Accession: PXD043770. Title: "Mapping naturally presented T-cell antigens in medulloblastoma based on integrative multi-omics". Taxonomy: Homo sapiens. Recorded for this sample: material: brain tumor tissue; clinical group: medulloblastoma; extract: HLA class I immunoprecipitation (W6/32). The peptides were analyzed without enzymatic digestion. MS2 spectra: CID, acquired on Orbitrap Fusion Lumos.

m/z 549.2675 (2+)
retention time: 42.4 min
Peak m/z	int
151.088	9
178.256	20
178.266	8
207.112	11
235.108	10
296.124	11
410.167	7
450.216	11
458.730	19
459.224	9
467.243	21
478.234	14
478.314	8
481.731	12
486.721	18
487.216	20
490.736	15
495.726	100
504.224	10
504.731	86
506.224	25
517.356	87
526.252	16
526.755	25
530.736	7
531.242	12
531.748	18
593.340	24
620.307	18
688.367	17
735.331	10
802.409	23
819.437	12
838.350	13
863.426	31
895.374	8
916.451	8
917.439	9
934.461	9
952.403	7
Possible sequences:
1. YAKDPLNNY - firm
Calculated monoisotopic mass: 1096.5189 Da; Mass error: +1.4 ppm; Species: Homo sapiens; Measured neutral mass: 1096.520 Da
What each peak is: 207.112 [a2] | 235.108 [b2] | 296.124 [y2] | 410.167 [y3] | 450.216 [b8-NH3²⁺] | 458.730 [b8²⁺] | 459.224 [y8-NH3²⁺] | 478.234 [b4] | 506.224 [y4-NH3] | 620.307 [y5] | 688.367 [b6] | 735.331 [y6] | 802.409 [b7] | 863.426 [y7] | 916.451 [b8] | 917.439 [y8-NH3] | 934.461 [y8]